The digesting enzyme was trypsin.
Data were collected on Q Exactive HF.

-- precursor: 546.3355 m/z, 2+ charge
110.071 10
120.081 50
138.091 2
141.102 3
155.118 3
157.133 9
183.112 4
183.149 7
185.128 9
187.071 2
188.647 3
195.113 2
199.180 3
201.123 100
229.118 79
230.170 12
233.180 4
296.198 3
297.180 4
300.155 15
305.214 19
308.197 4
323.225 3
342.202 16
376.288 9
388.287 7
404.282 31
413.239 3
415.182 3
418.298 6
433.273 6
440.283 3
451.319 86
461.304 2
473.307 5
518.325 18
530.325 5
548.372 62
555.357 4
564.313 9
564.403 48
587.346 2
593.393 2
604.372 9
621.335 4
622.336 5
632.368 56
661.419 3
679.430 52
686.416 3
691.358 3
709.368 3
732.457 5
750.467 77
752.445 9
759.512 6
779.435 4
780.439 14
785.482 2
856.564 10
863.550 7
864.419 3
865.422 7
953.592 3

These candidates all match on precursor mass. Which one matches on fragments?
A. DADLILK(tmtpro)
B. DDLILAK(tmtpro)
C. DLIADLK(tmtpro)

Select C (DLIADLK(tmtpro)).

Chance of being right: 0.98
Marked peaks: {"201.123": "a2", "451.319": "y1", "229.118": "b2", "750.467": "y4", "679.430": "y3", "564.403": "y2", "305.214": "cleaved tag", "342.202": "b3", "300.155": "int(IAD)", "157.133": "int(IA-CO)", "185.128": "int(IA)", "863.550": "y5", "732.457": "y4-H2O", "661.419": "y3-H2O", "413.239": "b4", "187.071": "int(AD)"}